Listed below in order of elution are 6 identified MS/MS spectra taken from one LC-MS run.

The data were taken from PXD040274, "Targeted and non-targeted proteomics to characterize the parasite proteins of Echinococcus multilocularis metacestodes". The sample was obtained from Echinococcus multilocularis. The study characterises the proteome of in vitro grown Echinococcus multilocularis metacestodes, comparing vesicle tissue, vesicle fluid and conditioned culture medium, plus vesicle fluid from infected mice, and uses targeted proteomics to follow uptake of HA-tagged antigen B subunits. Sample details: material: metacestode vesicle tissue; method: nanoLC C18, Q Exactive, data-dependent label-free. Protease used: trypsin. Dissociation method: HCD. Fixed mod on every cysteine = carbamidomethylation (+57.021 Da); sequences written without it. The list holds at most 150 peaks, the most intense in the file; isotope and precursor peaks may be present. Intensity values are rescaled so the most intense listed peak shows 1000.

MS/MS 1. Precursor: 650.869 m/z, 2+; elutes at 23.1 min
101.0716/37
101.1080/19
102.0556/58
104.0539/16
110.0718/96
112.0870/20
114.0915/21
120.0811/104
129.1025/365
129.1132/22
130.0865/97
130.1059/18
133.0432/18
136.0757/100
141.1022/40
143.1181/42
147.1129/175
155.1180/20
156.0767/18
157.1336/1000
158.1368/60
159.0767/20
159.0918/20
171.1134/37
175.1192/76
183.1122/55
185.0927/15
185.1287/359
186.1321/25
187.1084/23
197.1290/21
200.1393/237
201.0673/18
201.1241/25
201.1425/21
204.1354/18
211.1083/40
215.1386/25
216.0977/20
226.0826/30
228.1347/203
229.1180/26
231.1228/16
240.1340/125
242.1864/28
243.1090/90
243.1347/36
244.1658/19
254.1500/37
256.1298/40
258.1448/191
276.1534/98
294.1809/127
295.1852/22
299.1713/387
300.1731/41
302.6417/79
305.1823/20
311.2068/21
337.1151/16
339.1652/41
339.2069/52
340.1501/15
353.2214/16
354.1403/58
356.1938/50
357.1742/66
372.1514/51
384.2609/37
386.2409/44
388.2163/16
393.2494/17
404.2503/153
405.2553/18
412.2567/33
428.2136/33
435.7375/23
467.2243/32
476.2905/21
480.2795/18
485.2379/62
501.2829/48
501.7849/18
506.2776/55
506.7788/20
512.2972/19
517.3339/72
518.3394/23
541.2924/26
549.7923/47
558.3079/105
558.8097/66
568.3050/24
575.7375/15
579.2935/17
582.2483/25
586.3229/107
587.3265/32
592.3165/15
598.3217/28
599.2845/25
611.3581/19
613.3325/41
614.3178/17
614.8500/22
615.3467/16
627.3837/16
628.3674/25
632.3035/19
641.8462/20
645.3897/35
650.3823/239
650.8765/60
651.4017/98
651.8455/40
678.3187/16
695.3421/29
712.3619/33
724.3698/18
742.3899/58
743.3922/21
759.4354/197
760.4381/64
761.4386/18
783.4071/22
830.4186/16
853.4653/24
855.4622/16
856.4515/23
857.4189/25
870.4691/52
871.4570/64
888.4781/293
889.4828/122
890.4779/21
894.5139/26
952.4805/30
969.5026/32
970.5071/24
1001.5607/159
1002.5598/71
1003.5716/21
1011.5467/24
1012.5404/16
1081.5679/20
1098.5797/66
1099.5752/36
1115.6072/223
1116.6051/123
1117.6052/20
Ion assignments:
m/z 147.1129: y1
m/z 276.1534: y2
m/z 404.2503: y3
m/z 517.3339: y4
m/z 645.3897: y5
m/z 759.4354: y6
m/z 888.4781: y7
m/z 1001.5607: y8
m/z 501.2829: y8^2
m/z 1115.6072: y9
m/z 558.3079: y9^2
m/z 614.8500: y10^2
m/z 185.1287: b2
m/z 299.1713: b3
m/z 412.2567: b4
m/z 541.2924: b5
m/z 783.4071: b7
m/z 129.1025: y1-H2O
m/z 130.0865: y1-NH3
m/z 258.1448: y2-H2O
m/z 386.2409: y3-H2O
m/z 627.3837: y5-H2O
m/z 628.3674: y5-NH3
m/z 870.4691: y7-H2O
m/z 871.4570: y7-NH3
m/z 435.7375: y7-H2O^2
m/z 1098.5797: y9-NH3
m/z 549.7923: y9-NH3^2
m/z 568.3050: b10-H2O^2
m/z 157.1336: a2
m/z 384.2609: a4
m/z 641.8462: precursor-NH3^2
m/z 200.1393: int IN-CO
m/z 215.1386: int LE-CO
m/z 228.1347: int IN
m/z 242.1864: int LK
m/z 243.1090: int NQ
m/z 243.1347: int LE
m/z 339.1652: int NLE-H2O
m/z 354.1403: int ENQ-H2O
m/z 356.1938: int NQL
m/z 357.1742: int NLE
m/z 372.1514: int ENQ
m/z 485.2379: int LENQ
m/z 101.0716: imm. Q
m/z 101.1080: imm. K
m/z 102.0556: imm. E
m/z 130.1059: y1-H2O M+1
m/z 158.1368: a2 M+1
m/z 186.1321: b2 M+1
m/z 201.1425: int IN-CO M+1
m/z 300.1731: b3 M+1
m/z 405.2553: y3 M+1
m/z 501.7849: y8^2 M+1
m/z 518.3394: y4 M+1
m/z 558.8097: y9^2 M+1
m/z 615.3467: y10^2 M+1
m/z 760.4381: y6 M+1
m/z 761.4386: y6 M+2
m/z 889.4828: y7 M+1
m/z 1002.5598: y8 M+1
m/z 1003.5716: y8 M+2
m/z 1099.5752: y9-NH3 M+1
m/z 1116.6051: y9 M+1
m/z 1117.6052: y9 M+2
Assignment: AINLENQLKEK via the M+1 peak (secure)
Molecular formula: C56H98N16O19
Protein match: Tropomyosin (Q95PU1)
Precursor neutral mass: 1299.723 Da (M+1 peak)

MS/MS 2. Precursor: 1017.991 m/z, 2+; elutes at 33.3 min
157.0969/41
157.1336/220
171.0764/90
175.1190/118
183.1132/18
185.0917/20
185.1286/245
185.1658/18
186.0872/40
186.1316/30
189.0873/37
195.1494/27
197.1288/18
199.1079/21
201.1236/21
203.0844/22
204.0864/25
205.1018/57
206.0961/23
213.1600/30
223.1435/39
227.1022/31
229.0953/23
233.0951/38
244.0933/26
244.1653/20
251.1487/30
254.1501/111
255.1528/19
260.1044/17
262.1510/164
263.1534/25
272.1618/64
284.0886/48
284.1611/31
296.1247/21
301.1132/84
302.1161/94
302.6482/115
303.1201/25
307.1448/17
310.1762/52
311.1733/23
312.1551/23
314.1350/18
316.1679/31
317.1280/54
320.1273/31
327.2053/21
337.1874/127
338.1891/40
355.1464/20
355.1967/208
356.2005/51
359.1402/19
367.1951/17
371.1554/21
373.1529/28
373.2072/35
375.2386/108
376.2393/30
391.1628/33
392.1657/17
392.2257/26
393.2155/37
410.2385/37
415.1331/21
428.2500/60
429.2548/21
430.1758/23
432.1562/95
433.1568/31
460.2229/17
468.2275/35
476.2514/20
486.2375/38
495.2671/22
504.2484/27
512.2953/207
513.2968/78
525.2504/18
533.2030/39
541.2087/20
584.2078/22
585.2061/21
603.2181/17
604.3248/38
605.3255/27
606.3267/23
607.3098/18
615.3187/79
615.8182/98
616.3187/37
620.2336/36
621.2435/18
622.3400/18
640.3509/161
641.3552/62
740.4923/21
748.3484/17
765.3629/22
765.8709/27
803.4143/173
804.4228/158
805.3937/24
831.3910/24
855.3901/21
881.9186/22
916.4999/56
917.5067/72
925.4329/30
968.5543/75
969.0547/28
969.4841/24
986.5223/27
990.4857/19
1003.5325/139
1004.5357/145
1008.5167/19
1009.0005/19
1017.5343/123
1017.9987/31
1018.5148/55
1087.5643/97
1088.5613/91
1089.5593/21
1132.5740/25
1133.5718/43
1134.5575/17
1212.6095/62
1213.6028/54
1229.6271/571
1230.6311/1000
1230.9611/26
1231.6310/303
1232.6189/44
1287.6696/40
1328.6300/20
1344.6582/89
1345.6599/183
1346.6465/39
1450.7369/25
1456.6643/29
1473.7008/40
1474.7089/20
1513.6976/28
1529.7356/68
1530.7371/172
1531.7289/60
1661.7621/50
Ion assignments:
m/z 175.1190: y1
m/z 262.1510: y2
m/z 375.2386: y3
m/z 512.2953: y4
m/z 640.3509: y5
m/z 803.4143: y6
m/z 916.4999: y7
m/z 1003.5325: y8
m/z 1132.5740: y9
m/z 1229.6271: y10
m/z 615.3187: y10^2
m/z 1344.6582: y11
m/z 1473.7008: y12
m/z 1530.7371: y13
m/z 765.8709: y13^2
m/z 1661.7621: y14
m/z 831.3910: y14^2
m/z 881.9186: y15^2
m/z 925.4329: y16^2
m/z 185.1286: b2
m/z 272.1618: b3
m/z 373.2072: b4
m/z 504.2484: b5
m/z 495.2671: y4-NH3
m/z 622.3400: y5-H2O
m/z 986.5223: y8-NH3
m/z 1212.6095: y10-NH3
m/z 1456.6643: y12-NH3
m/z 1513.6976: y13-NH3
m/z 254.1501: b3-H2O
m/z 355.1967: b4-H2O
m/z 486.2375: b5-H2O
m/z 157.1336: a2
m/z 244.1653: a3
m/z 476.2514: a5
m/z 171.0764: int ST-H2O
m/z 183.1132: int LS-H2O
m/z 189.0873: int ST
m/z 199.1079: int PE-CO
m/z 201.1236: int LS
m/z 205.1018: int TM-CO
m/z 227.1022: int PE
m/z 233.0951: int TM
m/z 251.1487: int HL
m/z 296.1247: int PES-H2O
m/z 302.1161: int STM-H2O
m/z 314.1350: int PES
m/z 320.1273: int STM
m/z 186.1316: b2 M+1
m/z 255.1528: b3-H2O M+1
m/z 263.1534: y2 M+1
m/z 303.1201: int STM-H2O M+1
m/z 356.2005: b4-H2O M+1
m/z 376.2393: y3 M+1
m/z 513.2968: y4 M+1
m/z 615.8182: y10^2 M+1
m/z 616.3187: y10^2 M+2
m/z 641.3552: y5 M+1
m/z 804.4228: y6 M+1
m/z 917.5067: y7 M+1
m/z 1004.5357: y8 M+1
m/z 1133.5718: y9 M+1
m/z 1213.6028: y10-NH3 M+1
m/z 1230.6311: y10 M+1
m/z 1231.6310: y10 M+2
m/z 1345.6599: y11 M+1
m/z 1474.7089: y12 M+1
m/z 1531.7289: y13 M+1
Assignment: ALSTMGQ[+0.9840]DPESLYQHLSR via the M+1 peak (probable)
Molecular formula: C86H136N24O31S
Protein match: Elongation factor 2 (EmuJ_000865300, A0A068Y960)
Precursor neutral mass: 2033.967 Da (M+1 peak)

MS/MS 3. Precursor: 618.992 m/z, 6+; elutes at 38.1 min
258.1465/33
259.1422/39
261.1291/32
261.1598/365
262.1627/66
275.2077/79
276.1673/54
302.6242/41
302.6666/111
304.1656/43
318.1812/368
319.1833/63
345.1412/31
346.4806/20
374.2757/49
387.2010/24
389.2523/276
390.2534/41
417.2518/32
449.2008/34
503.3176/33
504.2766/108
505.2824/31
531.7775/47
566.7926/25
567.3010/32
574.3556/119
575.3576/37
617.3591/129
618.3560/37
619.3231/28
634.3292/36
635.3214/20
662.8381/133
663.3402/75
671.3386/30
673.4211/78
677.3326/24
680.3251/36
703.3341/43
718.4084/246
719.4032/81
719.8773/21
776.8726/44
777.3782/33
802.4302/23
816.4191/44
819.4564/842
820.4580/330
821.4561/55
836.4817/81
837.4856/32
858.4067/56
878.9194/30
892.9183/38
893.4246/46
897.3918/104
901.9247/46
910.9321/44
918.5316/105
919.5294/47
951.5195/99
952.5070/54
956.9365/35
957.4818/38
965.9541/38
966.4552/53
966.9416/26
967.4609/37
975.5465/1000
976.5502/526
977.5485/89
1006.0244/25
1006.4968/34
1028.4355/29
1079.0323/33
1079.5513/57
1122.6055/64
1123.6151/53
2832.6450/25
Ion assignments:
m/z 275.2077: y2
m/z 374.2757: y3
m/z 503.3176: y4
m/z 574.3556: y5
m/z 673.4211: y6
m/z 836.4817: y7
m/z 951.5195: y8
m/z 634.3292: y11^2
m/z 662.8381: y12^2
m/z 816.4191: b15^2
m/z 1079.0323: b19^2
m/z 819.4564: y7-NH3
m/z 531.7775: y9-NH3^2
m/z 1006.4968: b18-NH3^2
m/z 258.1465: int IGS
m/z 345.1412: int TQD
m/z 449.2008: int DYVA
m/z 575.3576: y5 M+1
m/z 663.3402: y12^2 M+1
m/z 820.4580: y7-NH3 M+1
m/z 821.4561: y7-NH3 M+2
m/z 837.4856: y7 M+1
Assignment: LIGTASTTKHENLHQFYSQLIGSTQDYVAEVKK via the M+2 peak (probable)
Molecular formula: C165H260N44O53
Protein match: Synaptic vesicle membrane protein VAT 1 (EmuJ_000935200, A0A068YH49)
Precursor neutral mass: 3707.908 Da (M+2 peak)

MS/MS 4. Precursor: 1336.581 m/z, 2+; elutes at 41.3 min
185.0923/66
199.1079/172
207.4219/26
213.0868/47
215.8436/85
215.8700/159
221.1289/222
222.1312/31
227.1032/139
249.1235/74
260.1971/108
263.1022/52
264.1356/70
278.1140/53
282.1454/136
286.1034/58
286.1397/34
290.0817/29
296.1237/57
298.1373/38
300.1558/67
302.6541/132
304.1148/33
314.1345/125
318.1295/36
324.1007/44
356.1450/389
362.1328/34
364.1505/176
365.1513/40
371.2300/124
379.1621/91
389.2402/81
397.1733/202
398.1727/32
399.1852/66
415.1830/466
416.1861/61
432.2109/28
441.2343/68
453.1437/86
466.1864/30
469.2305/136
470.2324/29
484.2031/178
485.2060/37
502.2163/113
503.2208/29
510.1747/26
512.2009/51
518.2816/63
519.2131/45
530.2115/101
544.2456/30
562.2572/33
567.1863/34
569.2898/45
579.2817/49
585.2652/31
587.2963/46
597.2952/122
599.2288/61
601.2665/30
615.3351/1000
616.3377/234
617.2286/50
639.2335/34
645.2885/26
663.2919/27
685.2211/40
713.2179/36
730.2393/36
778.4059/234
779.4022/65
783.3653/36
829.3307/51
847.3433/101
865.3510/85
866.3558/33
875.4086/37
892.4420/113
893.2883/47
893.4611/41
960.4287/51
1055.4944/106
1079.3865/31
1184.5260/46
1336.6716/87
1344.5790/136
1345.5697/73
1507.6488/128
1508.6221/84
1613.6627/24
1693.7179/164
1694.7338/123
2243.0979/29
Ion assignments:
m/z 260.1971: y2
m/z 389.2402: y3
m/z 518.2816: y4
m/z 615.3351: y5
m/z 778.4059: y6
m/z 892.4420: y7
m/z 1055.4944: y8
m/z 1344.5790: y10
m/z 1507.6488: y11
m/z 1693.7179: y12
m/z 249.1235: b2
m/z 364.1505: b3
m/z 562.2572: b5
m/z 663.2919: b6
m/z 865.3510: b8
m/z 371.2300: y3-H2O
m/z 875.4086: y7-NH3
m/z 544.2456: b5-H2O
m/z 645.2885: b6-H2O
m/z 847.3433: b8-H2O
m/z 960.4287: b9-H2O
m/z 221.1289: a2
m/z 185.0923: int DP-CO
m/z 199.1079: int PT
m/z 213.0868: int DP
m/z 227.1032: int PE
m/z 263.1022: int FD
m/z 278.1140: int YN
m/z 282.1454: int PTT-H2O
m/z 286.1034: int TDS-H2O
m/z 290.0817: int CE
m/z 296.1237: int DPT-H2O
m/z 300.1558: int PTT
m/z 304.1148: int TDS
m/z 314.1345: int DPT
m/z 318.1295: int TTD
m/z 324.1007: int YC
m/z 356.1450: int PEE
m/z 415.1830: int DPTT
m/z 453.1437: int YCE
m/z 469.2305: int PEEL
m/z 502.2163: int PTTDS
m/z 567.1863: int CEYN
m/z 222.1312: a2 M+1
m/z 365.1513: b3 M+1
m/z 416.1861: int DPTT M+1
m/z 470.2324: int PEEL M+1
m/z 503.2208: int PTTDS M+1
m/z 616.3377: y5 M+1
m/z 779.4022: y6 M+1
m/z 866.3558: b8 M+1
m/z 1694.7338: y12 M+1
Assignment: TFDPTTDSIWYCEYNYPEELK via the M+1 peak (secure)
Molecular formula: C122H167N25O41S
Protein match: Eukaryotic translation elongation factor 1 (EmuJ_000113800, A0A087VYS3)
Precursor neutral mass: 2671.147 Da (M+1 peak)

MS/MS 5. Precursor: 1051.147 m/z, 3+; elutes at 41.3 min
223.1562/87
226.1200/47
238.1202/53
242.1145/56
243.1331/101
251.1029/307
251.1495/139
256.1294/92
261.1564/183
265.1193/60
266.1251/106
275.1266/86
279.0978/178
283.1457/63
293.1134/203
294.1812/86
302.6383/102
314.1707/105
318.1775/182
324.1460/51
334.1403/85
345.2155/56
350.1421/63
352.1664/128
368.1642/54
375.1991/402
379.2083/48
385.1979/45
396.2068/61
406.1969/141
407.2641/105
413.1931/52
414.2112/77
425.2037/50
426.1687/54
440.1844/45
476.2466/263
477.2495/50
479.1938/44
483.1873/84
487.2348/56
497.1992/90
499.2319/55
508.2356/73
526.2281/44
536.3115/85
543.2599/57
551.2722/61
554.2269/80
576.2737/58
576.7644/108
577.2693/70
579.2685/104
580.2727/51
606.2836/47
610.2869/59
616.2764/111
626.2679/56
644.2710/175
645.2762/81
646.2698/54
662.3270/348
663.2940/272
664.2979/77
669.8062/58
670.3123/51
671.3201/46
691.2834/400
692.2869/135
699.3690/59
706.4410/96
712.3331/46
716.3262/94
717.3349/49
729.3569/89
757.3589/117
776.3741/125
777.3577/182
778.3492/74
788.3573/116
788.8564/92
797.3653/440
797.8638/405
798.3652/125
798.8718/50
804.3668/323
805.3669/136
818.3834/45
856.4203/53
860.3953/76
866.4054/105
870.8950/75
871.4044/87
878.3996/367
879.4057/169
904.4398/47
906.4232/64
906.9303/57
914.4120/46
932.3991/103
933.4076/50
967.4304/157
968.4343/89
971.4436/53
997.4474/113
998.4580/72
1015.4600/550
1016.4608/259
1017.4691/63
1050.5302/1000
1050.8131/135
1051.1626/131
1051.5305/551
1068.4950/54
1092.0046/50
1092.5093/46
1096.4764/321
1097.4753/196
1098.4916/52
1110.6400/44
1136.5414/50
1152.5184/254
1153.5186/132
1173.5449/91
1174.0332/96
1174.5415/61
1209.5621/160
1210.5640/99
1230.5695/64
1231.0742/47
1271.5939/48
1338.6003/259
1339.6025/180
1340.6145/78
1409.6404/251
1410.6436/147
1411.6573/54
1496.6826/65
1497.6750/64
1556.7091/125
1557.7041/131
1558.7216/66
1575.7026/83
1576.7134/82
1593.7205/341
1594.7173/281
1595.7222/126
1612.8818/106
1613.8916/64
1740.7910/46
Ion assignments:
m/z 261.1564: y3
m/z 318.1775: y4
m/z 375.1991: y5
m/z 476.2466: y6
m/z 662.3270: y7
m/z 777.3577: y8
m/z 878.3996: y9
m/z 1015.4600: y10
m/z 508.2356: y10^2
m/z 1152.5184: y11
m/z 576.7644: y11^2
m/z 1496.6826: y14
m/z 1593.7205: y15
m/z 797.3653: y15^2
m/z 1740.7910: y16
m/z 870.8950: y16^2
m/z 1092.0046: y20^2
m/z 1173.5449: y21^2
m/z 279.0978: b2
m/z 426.1687: b3
m/z 483.1873: b4
m/z 554.2269: b5
m/z 691.2834: b6
m/z 804.3668: b7
m/z 967.4304: b8
m/z 1096.4764: b9
m/z 1209.5621: b10
m/z 1338.6003: b11
m/z 669.8062: b11^2
m/z 1409.6404: b12
m/z 1556.7091: b13
m/z 906.4232: b16^2
m/z 860.3953: y9-H2O
m/z 997.4474: y10-H2O
m/z 499.2319: y10-H2O^2
m/z 1575.7026: y15-H2O
m/z 788.3573: y15-H2O^2
m/z 818.3834: b14-H2O^2
m/z 251.1029: a2
m/z 526.2281: a5
m/z 663.2940: a6
m/z 776.3741: a7
m/z 223.1562: int HL-CO
m/z 238.1202: int PGT-H2O
m/z 243.1331: int EL
m/z 251.1495: int HL
m/z 256.1294: int PGT
m/z 265.1193: int YE-CO
m/z 266.1251: int GAH
m/z 275.1266: int HH
m/z 293.1134: int YE
m/z 314.1707: int LEA
m/z 324.1460: int WH
m/z 368.1642: int YFG
m/z 379.2083: int GAHL
m/z 406.1969: int LYE
m/z 413.1931: int FGAH
m/z 414.2112: int HLY
m/z 543.2599: int HLYE
m/z 579.2685: int PGTWH
m/z 716.3262: int PGTWHH
m/z 477.2495: y6 M+1
m/z 577.2693: y11^2 M+1
m/z 580.2727: int PGTWH M+1
m/z 664.2979: a6 M+1
m/z 670.3123: b11^2 M+1
m/z 692.2869: b6 M+1
m/z 717.3349: int PGTWHH M+1
m/z 788.8564: y15-H2O^2 M+1
m/z 797.8638: y15^2 M+1
m/z 798.3652: y15^2 M+2
m/z 798.8718: y15^2 M+3
m/z 805.3669: b7 M+1
m/z 871.4044: y16^2 M+1
m/z 879.4057: y9 M+1
m/z 906.9303: b16^2 M+1
m/z 968.4343: b8 M+1
m/z 998.4580: y10-H2O M+1
m/z 1016.4608: y10 M+1
m/z 1017.4691: y10 M+2
m/z 1092.5093: y20^2 M+1
m/z 1097.4753: b9 M+1
m/z 1153.5186: y11 M+1
m/z 1210.5640: b10 M+1
m/z 1339.6025: b11 M+1
m/z 1340.6145: b11 M+2
m/z 1410.6436: b12 M+1
m/z 1411.6573: b12 M+2
m/z 1497.6750: y14 M+1
m/z 1557.7041: b13 M+1
m/z 1576.7134: y15-H2O M+1
m/z 1594.7173: y15 M+1
m/z 1595.7222: y15 M+2
Assignment: DYFGAHLYELEAFPGTWHHTDWTGGGGK via the M+2 peak (secure)
Molecular formula: C147H193N37O42
Protein match: 6-phosphogluconate dehydrogenase, decarboxylating (EmuJ_000846400, A0A068Y8L0)
Precursor neutral mass: 3150.419 Da (M+2 peak)

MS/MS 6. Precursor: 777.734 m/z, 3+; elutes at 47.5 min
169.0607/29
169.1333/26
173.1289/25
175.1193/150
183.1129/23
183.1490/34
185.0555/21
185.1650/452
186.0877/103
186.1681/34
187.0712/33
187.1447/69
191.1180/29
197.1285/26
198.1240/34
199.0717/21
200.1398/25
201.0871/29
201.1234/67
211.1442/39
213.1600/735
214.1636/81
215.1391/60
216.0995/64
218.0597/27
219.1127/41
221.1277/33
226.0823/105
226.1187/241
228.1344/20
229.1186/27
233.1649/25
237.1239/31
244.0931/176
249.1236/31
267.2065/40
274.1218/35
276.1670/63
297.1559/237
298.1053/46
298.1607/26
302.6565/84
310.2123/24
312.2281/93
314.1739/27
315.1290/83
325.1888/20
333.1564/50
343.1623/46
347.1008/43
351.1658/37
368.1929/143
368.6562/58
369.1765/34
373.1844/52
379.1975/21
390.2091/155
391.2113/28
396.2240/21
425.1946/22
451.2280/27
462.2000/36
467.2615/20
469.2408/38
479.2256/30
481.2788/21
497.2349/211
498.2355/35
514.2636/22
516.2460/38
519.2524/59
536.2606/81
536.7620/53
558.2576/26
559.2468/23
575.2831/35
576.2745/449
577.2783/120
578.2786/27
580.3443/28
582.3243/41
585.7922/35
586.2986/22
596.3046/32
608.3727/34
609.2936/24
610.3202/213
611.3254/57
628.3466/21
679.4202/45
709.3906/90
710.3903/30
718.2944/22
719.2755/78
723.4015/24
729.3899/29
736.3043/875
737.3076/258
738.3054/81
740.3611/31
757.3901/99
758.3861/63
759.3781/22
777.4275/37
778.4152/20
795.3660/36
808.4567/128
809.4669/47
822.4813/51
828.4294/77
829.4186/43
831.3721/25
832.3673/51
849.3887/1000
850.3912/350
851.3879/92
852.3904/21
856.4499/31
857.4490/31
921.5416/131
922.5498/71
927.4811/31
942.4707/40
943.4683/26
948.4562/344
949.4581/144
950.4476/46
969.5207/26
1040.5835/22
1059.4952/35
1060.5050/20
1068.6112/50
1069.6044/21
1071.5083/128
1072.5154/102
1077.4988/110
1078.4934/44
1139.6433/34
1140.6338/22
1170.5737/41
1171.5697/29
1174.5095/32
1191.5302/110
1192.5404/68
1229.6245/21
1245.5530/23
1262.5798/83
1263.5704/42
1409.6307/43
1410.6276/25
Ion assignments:
m/z 175.1193: y1
m/z 276.1670: y2
m/z 390.2091: y3
m/z 519.2524: y4
m/z 576.2745: y5
m/z 736.3043: y6
m/z 368.6562: y6^2
m/z 849.3887: y7
m/z 425.1946: y7^2
m/z 948.4562: y8
m/z 1077.4988: y9
m/z 1262.5798: y11
m/z 213.1600: b2
m/z 312.2281: b3
m/z 608.3727: b6
m/z 679.4202: b7
m/z 808.4567: b8
m/z 921.5416: b9
m/z 1068.6112: b10
m/z 1139.6433: b11
m/z 373.1844: y3-NH3
m/z 558.2576: y5-H2O
m/z 559.2468: y5-NH3
m/z 718.2944: y6-H2O
m/z 719.2755: y6-NH3
m/z 831.3721: y7-H2O
m/z 832.3673: y7-NH3
m/z 1059.4952: y9-H2O
m/z 1174.5095: y10-NH3
m/z 1245.5530: y11-NH3
m/z 185.1650: a2
m/z 169.0607: int GE-H2O
m/z 169.1333: int VP-CO
m/z 186.0877: int AN
m/z 187.0712: int GE
m/z 191.1180: int FA-CO
m/z 197.1285: int VP
m/z 198.1240: int PQ-CO
m/z 201.0871: int AE
m/z 201.1234: int EV-CO
m/z 216.0995: int NT
m/z 218.0597: int CG
m/z 219.1127: int FA
m/z 226.0823: int NE-H2O
m/z 226.1187: int PQ
m/z 229.1186: int EV
m/z 244.0931: int NE
m/z 274.1218: int IC
m/z 297.1559: int PQA
m/z 314.1739: int AEL
m/z 315.1290: int ANE
m/z 325.1888: int VPQ
m/z 333.1564: int FAN
m/z 343.1623: int NEV
m/z 347.1008: int CGE
m/z 368.1929: int PQAA
m/z 396.2240: int VPQA
m/z 462.2000: int FANE
m/z 497.2349: int PQAAE
m/z 610.3202: int PQAAEL
m/z 186.1681: a2 M+1
m/z 214.1636: b2 M+1
m/z 298.1607: int PQA M+1
m/z 391.2113: y3 M+1
m/z 498.2355: int PQAAE M+1
m/z 577.2783: y5 M+1
m/z 578.2786: y5 M+2
m/z 611.3254: int PQAAEL M+1
m/z 737.3076: y6 M+1
m/z 738.3054: y6 M+2
m/z 809.4669: b8 M+1
m/z 850.3912: y7 M+1
m/z 851.3879: y7 M+2
m/z 852.3904: y7 M+3
m/z 922.5498: b9 M+1
m/z 949.4581: y8 M+1
m/z 1060.5050: y9-H2O M+1
m/z 1078.4934: y9 M+1
Assignment: LVVPQAAELFANEVICGENTR via the M+1 peak (secure)
Molecular formula: C101H164N28O33S
Protein match: Protein TFG (A0A068Y6Q3)
Precursor neutral mass: 2330.180 Da (M+1 peak)